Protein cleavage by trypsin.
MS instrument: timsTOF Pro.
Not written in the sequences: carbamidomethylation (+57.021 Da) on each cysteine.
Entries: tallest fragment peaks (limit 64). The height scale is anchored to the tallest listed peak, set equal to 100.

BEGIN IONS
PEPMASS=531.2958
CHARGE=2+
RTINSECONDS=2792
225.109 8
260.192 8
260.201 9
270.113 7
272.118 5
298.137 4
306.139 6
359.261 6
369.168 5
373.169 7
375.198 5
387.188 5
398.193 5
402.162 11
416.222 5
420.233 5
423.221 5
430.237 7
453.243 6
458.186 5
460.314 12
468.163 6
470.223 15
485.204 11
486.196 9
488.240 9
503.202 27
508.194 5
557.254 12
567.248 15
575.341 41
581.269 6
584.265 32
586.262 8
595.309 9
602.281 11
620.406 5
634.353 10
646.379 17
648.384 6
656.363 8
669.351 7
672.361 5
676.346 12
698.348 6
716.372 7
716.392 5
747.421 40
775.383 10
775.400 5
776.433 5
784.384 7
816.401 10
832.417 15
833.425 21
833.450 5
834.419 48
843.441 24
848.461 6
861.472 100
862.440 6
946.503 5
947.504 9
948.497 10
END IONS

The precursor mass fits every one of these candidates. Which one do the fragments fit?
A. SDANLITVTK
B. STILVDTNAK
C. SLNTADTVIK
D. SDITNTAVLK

The peptide is SLNTADTVIK (C). Count of matched b and y ions: 0 for A, 0 for B, 9 for C and 2 for D.

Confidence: confident, 99%
Interpreted peaks:
260.201 → y2
298.137 → b3-NH3
359.261 → y3
387.188 → int. ADTV
402.162 → int. NTAD
416.222 → b4
460.314 → y4
470.223 → b5-NH3
575.341 → y5
584.265 → b6-H2O
602.281 → b6
646.379 → y6
747.421 → y7
784.384 → b8-H2O
861.472 → y8